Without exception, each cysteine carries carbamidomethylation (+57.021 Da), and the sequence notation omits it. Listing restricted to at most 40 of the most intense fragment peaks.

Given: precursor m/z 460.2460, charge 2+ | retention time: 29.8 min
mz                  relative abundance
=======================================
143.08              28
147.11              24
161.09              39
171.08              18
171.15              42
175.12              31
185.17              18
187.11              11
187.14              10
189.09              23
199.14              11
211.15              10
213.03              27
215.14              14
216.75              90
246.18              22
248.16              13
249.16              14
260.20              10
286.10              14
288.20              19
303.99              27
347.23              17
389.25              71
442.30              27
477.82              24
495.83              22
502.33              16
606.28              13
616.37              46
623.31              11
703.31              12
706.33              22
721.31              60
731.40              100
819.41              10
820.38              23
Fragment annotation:
- 175.12: y1 +R
- 288.20: y2 +I
- 389.25: y3 +T
- 502.33: y4 +I
- 616.37: y5 +N
- 731.40: y6 +D
- 189.09: b2 +ST
- 171.08: b2-H2O
- 286.10: b3-H2O
- 161.09: a2
Potential peptides:
#1 STDNITIR	0.99
Mods: none | Formula: C37H66N12O15 | Explained intensity: 38% | Cleavages seen: 6 of 7 | Source protein: Limbic system-associated membrane protein isoform X1 (lsamp, A0AC58HBI8) | Location: 63-70 | Precursor neutral mass: 918.477 Da

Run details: Sample species: Danio rerio. Conditions of this sample: material: photoreceptor outer segments (retina); genotype: bbs1 knockout; time: adult, 5 months; extract: sucrose gradient enriched outer segments. Enzymatic digestion was performed using trypsin. Acquisition: HCD on Q Exactive HF.